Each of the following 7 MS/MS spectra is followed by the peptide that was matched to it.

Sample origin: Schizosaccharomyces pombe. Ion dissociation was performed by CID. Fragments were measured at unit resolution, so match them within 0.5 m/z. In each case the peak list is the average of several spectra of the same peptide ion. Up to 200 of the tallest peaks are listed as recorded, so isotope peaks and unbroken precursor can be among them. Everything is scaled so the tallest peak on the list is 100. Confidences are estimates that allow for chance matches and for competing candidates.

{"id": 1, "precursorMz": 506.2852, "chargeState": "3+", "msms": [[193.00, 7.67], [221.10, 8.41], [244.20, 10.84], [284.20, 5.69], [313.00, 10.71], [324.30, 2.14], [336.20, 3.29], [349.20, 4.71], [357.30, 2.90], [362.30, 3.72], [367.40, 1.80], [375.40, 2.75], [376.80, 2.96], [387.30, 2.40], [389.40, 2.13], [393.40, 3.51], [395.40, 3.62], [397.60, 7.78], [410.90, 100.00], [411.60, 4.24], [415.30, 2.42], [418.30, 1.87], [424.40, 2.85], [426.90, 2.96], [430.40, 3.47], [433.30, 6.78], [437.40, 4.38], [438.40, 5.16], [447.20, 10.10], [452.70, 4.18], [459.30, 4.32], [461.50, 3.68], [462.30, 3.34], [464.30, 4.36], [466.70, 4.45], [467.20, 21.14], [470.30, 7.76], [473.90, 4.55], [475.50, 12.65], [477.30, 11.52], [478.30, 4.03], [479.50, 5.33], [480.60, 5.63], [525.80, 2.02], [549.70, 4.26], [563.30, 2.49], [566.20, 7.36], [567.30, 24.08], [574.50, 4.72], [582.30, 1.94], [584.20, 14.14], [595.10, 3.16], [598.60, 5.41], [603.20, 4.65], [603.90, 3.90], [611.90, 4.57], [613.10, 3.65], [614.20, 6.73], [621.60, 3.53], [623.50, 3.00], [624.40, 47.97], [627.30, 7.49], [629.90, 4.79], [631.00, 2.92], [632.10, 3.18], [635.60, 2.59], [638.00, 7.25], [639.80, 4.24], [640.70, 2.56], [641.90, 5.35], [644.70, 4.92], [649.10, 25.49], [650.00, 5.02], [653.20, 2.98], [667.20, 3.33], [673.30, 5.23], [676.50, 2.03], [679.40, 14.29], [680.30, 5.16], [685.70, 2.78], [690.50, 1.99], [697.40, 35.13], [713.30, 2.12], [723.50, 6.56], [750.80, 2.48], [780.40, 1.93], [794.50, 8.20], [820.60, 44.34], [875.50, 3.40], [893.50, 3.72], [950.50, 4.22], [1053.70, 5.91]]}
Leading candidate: GYDTFLPVGPIIPK
Probability: 0.99
Explained peaks: b2 221.10, y2 244.20, y6(2+) 313.00, b3 336.20, y3 357.30, y7(2+) 362.30, y8(2+) 410.90, b8(2+) 447.20, y4 470.30, b9(2+) 475.50, b5-18 566.20, y5 567.30, b5 584.20, y6 624.40, y12(2+) 649.10, b6-18 679.40, b6-18 M+1 680.30, b6 697.40, y7 723.50, b7 794.50, y8 820.60, b8 893.50, b9 950.50

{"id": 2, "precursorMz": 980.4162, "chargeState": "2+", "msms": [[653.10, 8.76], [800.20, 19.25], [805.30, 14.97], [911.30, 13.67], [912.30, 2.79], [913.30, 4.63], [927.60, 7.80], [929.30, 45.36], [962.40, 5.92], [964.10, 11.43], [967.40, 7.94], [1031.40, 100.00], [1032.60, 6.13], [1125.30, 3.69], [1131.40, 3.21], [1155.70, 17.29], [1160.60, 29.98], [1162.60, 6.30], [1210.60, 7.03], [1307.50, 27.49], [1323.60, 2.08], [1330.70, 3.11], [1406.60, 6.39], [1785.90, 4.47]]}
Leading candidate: DYDC(cam)VFEPEPM(ox)SWLR
Probability: 0.90
Explained peaks: b5 653.10, b6 800.20, y6 805.30, b7-18 911.30, b7-18 M+1 912.30, b7 929.30, y8 1031.40, y8 M+1 1032.60, y9 1160.60, y10 1307.50, y11 1406.60

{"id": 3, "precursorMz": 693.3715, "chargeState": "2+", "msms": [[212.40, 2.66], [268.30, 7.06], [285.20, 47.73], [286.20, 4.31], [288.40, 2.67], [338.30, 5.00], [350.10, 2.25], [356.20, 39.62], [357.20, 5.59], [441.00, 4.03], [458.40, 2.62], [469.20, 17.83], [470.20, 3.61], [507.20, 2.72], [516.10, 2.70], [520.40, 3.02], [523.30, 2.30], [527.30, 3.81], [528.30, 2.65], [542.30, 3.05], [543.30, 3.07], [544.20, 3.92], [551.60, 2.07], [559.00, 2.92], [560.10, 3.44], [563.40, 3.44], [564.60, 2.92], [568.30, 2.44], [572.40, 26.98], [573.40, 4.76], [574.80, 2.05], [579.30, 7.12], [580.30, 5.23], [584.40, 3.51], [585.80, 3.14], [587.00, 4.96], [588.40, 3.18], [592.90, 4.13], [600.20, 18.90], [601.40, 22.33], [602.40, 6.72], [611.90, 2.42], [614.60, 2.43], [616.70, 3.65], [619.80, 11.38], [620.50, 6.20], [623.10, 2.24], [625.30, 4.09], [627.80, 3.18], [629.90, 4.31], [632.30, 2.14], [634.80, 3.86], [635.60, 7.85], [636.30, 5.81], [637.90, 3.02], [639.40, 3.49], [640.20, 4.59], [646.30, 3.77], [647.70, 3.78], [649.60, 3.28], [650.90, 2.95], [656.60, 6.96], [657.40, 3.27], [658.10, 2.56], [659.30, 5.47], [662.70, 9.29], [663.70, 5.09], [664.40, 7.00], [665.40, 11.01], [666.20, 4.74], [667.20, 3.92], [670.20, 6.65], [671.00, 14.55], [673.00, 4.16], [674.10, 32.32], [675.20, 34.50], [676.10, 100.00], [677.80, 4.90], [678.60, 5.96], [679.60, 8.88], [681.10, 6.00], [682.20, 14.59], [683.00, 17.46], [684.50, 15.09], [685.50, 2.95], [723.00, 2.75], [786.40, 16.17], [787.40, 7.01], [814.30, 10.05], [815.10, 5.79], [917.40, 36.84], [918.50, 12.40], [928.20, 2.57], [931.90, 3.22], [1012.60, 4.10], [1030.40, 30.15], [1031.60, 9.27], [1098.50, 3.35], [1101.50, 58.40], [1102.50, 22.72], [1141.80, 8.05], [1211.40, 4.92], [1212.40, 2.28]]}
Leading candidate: FHAIMVDNGLLR
Probability: 0.99
Explained peaks: b2 285.20, b3 356.20, b3 M+1 357.20, b4 469.20, b4 M+1 470.20, y5 572.40, y5 M+1 573.40, b5 600.20, y11(2+) 619.80, p-18(2+) 684.50, y7 786.40, y7 M+1 787.40, b7 814.30, y8 917.40, y8 M+1 918.50, y9 1030.40, y9 M+1 1031.60, b10 1098.50, y10 1101.50, y10 M+1 1102.50

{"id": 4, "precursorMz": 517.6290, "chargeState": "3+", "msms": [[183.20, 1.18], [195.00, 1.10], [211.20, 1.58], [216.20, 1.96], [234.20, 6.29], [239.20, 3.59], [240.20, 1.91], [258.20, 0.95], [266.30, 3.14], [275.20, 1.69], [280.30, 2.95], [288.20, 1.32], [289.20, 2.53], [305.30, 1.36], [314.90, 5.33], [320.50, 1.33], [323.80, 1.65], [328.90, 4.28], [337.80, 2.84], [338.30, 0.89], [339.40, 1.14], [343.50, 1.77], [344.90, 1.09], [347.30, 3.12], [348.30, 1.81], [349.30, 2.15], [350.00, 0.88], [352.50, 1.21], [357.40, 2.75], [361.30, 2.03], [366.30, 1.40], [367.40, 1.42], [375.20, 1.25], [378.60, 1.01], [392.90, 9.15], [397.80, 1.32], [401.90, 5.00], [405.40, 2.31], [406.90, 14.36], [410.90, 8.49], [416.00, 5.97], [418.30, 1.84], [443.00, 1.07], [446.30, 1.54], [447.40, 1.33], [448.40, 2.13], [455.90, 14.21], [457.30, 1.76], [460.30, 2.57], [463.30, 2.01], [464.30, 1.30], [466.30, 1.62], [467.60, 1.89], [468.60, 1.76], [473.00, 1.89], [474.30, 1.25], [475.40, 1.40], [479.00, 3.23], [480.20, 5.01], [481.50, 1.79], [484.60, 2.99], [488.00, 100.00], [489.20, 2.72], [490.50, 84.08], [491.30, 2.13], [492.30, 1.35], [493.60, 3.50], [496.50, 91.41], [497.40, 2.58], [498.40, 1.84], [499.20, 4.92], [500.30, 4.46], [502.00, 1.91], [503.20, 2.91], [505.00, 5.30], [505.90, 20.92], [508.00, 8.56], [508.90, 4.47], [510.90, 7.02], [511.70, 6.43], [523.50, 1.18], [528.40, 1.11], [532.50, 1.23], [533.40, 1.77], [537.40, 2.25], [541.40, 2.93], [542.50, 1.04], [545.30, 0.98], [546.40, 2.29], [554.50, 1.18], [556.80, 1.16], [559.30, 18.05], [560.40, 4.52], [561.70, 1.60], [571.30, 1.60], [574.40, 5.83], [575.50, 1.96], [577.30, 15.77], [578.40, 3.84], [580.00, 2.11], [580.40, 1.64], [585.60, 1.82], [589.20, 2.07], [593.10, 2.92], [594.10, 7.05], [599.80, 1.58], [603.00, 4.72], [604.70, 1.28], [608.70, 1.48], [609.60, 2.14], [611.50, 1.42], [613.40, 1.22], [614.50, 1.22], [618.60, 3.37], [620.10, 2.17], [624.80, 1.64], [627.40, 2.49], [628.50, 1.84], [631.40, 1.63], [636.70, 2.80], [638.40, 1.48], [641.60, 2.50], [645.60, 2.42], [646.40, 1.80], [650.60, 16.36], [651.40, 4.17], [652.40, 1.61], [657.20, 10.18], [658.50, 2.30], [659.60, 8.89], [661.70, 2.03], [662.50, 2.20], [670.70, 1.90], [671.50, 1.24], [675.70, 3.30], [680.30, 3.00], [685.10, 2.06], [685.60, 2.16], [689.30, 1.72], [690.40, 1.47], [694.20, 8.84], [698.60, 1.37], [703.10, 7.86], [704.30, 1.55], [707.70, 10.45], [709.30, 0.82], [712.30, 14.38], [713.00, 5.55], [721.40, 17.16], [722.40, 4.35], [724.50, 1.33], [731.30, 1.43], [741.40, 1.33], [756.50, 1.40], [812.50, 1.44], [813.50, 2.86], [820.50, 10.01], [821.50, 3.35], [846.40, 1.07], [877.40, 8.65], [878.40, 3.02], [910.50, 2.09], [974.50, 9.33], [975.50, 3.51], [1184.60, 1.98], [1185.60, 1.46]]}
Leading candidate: HTKPLPGVM(ox)NLLSK
Probability: 0.99
Explained peaks: y2 234.20, b2 239.20, y3 347.30, b8-18(2+) 406.90, y7(2+) 410.90, y4 460.30, y9(2+) 488.00, b10(2+) 546.40, b5-18 559.30, b5-18 M+1 560.40, y5 574.40, y5 M+1 575.50, b5 577.30, b5 M+1 578.40, b12-18(2+) 650.60, y12(2+) 657.20, b12(2+) 659.60, b13-18(2+) or b13-17(2+) 694.20, y13(2+) 707.70, y6 721.40, y6 M+1 722.40, y7 820.50, y7 M+1 821.50, y8 877.40, y8 M+1 878.40, y9 974.50, y9 M+1 975.50

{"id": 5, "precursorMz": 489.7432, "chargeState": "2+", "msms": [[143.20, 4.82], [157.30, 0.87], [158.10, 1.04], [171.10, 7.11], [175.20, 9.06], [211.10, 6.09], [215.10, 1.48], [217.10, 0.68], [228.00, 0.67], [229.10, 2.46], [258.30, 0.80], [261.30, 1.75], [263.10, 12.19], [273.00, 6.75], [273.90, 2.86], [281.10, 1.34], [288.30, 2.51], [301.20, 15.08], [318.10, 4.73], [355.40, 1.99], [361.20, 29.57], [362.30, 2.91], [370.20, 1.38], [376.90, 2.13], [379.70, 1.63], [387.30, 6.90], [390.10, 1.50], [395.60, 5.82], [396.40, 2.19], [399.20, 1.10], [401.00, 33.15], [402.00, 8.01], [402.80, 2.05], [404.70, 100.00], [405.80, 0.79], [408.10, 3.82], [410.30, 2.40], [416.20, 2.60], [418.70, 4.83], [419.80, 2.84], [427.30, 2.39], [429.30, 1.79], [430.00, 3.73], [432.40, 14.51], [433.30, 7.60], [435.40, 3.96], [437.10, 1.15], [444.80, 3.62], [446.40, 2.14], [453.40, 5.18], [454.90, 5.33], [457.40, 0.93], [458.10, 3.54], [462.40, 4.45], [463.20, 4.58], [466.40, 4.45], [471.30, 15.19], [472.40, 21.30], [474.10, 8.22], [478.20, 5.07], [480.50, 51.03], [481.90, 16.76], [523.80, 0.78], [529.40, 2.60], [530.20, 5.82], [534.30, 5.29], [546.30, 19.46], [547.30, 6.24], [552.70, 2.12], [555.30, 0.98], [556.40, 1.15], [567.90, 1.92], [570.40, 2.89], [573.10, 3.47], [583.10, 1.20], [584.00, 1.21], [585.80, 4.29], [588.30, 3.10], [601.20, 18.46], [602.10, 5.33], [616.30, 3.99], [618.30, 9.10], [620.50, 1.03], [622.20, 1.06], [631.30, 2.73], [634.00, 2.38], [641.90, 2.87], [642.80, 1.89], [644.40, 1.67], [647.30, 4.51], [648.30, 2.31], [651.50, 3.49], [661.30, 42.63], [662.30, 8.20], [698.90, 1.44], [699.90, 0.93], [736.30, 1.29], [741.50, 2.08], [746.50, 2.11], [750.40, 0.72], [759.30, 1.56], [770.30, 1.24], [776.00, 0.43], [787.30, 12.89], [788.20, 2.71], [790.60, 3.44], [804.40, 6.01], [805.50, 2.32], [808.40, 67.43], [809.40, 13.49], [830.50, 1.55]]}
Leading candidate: GLFDNAWR
Probability: 0.99
Explained peaks: a2 143.20, b2 171.10, y1 175.20, b3-17 301.20, y2 361.20, y2 M+1 362.30, y6(2+) 404.70, y3 432.40, p-18(2+) 480.50, b5-17 530.20, y4 546.30, b5 547.30, b6-17 601.20, b6-17 M+1 602.10, b6 618.30, y5 661.30, y5 M+1 662.30, b7-17 787.30, b7-17 M+1 788.20, b7 804.40, b7 M+1 805.50, y6 808.40, y6 M+1 809.40

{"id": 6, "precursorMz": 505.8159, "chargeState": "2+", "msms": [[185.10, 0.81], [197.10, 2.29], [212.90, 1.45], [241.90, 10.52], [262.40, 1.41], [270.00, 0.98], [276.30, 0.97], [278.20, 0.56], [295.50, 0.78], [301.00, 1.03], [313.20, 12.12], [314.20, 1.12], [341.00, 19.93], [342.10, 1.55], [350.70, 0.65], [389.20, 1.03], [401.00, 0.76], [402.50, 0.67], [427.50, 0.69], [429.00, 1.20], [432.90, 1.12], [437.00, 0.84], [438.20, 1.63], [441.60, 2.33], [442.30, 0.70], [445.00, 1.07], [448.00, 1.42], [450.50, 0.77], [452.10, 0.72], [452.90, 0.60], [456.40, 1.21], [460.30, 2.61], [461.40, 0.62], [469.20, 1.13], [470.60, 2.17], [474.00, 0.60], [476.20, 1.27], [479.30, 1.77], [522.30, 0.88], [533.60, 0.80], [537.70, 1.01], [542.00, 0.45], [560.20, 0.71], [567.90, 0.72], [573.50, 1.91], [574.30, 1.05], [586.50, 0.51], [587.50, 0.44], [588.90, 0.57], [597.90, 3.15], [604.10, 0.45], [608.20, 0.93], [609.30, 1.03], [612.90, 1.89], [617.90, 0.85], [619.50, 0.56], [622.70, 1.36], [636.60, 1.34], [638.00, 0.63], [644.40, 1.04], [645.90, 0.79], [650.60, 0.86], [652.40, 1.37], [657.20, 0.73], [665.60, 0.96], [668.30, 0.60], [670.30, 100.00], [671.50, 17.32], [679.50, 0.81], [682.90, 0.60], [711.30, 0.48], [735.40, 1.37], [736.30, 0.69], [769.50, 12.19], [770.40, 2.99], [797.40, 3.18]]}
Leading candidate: AGLVPLALEK
Probability: 0.99
Explained peaks: b3 241.90, a4 313.20, b4 341.00, y8(2+) 441.60, y4 460.30, y4 M+1 461.40, y9(2+) 470.60, y6 670.30, y7 769.50, y7 M+1 770.40

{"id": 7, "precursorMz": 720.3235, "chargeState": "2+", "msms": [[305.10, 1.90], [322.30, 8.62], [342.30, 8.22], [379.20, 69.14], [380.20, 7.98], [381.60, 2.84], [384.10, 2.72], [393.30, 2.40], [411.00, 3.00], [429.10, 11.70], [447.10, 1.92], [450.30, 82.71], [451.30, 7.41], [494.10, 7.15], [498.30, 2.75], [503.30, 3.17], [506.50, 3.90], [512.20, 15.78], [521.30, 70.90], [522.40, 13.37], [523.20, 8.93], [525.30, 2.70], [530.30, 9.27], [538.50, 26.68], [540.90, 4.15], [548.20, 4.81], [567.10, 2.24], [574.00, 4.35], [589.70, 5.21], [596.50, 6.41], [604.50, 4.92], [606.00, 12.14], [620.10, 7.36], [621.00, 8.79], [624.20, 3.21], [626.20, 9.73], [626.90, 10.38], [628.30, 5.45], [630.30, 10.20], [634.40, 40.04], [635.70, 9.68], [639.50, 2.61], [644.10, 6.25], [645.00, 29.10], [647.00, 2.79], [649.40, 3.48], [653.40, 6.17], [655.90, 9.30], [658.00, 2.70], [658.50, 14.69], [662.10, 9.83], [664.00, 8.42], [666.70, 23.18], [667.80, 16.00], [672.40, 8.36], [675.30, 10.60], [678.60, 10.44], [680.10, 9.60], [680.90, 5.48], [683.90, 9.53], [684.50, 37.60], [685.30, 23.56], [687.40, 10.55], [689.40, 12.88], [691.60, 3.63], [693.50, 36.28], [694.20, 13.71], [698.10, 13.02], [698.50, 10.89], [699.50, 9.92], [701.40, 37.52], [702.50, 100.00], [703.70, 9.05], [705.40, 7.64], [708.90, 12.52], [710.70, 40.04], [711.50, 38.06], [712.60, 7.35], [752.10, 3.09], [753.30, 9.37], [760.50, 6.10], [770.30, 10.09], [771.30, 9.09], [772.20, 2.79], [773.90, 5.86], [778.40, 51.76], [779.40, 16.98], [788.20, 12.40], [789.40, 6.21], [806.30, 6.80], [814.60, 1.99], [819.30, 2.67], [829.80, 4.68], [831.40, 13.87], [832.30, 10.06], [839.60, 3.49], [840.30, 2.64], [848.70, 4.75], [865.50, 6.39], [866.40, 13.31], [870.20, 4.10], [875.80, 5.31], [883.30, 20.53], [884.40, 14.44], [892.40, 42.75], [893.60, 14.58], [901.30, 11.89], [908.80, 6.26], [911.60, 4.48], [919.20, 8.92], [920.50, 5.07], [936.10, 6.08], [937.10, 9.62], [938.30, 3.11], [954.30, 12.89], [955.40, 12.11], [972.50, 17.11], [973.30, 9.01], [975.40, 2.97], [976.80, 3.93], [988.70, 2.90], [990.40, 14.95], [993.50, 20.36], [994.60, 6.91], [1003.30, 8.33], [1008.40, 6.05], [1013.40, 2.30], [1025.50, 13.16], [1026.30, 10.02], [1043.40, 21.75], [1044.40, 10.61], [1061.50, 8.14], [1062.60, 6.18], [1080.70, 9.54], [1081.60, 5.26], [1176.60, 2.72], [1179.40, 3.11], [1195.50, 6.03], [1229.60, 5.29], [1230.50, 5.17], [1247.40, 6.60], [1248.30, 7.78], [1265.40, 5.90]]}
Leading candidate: EDDSTNGSLAAGFR
Probability: 0.99
Explained peaks: y2-17 305.10, y2 322.30, y3 379.20, y3 M+1 380.20, b4-18 429.10, b4 447.10, y4 450.30, y4 M+1 451.30, y5-18 503.30, y5 521.30, y5 M+1 522.40, b5 548.20, y6 634.40, y13(2+) 655.90, b6 662.10, y8-18 760.50, y8 778.40, y8 M+1 779.40, b8-18 788.20, b8 806.30, y9 892.40, y9 M+1 893.60, b9-18 901.30, y10-18 975.40, b10 990.40, y10 993.50, y10 M+1 994.60, b11-18 1043.40, b11 1061.50, y12 1195.50